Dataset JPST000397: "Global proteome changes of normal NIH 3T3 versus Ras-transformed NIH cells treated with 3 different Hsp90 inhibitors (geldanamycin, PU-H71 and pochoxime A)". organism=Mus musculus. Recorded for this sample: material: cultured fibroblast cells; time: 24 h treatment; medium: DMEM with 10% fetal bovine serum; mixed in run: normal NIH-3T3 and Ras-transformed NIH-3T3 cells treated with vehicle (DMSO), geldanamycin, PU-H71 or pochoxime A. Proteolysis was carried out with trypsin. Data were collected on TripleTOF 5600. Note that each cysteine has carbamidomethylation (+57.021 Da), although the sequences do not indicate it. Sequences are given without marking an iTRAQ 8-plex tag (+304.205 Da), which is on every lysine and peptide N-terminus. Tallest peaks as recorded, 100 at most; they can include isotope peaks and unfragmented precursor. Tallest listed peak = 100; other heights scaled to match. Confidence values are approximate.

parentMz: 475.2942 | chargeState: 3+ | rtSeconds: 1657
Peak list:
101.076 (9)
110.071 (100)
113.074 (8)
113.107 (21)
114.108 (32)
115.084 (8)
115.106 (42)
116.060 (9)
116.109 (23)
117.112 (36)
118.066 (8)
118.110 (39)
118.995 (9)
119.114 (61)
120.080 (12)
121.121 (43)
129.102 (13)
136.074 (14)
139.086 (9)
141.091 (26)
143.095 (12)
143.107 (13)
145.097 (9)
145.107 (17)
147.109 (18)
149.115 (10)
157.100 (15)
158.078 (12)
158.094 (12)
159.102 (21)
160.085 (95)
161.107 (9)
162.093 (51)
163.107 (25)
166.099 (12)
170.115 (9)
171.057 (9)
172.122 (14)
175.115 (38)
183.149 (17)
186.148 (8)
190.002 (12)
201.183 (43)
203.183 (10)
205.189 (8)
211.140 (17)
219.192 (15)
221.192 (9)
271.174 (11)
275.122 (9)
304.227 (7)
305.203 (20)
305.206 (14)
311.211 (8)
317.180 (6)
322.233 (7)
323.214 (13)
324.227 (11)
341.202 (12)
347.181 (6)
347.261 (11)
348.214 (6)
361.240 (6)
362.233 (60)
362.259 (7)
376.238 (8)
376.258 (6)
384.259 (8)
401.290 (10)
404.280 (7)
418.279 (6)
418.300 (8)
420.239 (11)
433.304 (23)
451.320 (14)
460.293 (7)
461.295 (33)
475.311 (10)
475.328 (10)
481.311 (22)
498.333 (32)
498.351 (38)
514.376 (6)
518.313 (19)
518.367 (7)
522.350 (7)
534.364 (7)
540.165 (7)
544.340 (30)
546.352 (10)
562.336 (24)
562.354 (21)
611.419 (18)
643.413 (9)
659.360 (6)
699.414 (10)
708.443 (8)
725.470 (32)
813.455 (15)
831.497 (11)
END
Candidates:
* GVTHNIPLLR (0.99)
Modified residues: only the fixed ones
Precursor error: -0.4 ppm
Source protein: Propionyl-CoA carboxylase alpha chain, mitochondrial (Pcca, Q91ZA3)
Position in protein: 473-482
Protein's organism: Mus musculus
Observed mass: 1422.861 Da
Residues the ladder does not order: L8-R10
Explained peaks: 110.071 imm. H, 119.114 reporter, 362.233 b1+, 121.121 reporter, 115.106 reporter, 118.110 reporter, 117.112 reporter, 461.295 b2+, 114.108 reporter, 725.470 y6+, 498.333 y4+, 544.340 b3-H2O+, 116.109 reporter, 433.304 a2+, 481.311 y4-NH3+, 113.107 reporter, 562.354 b3+, 611.419 y5+, 813.455 b5+, 341.202 b4-H2O++, 158.094 y1-NH3+, 324.227 int. IPL, 271.174 y2-NH3+, 699.414 b4+, 401.290 y3+, 708.443 y6-NH3+, 384.259 y3-NH3+, 534.364 a3+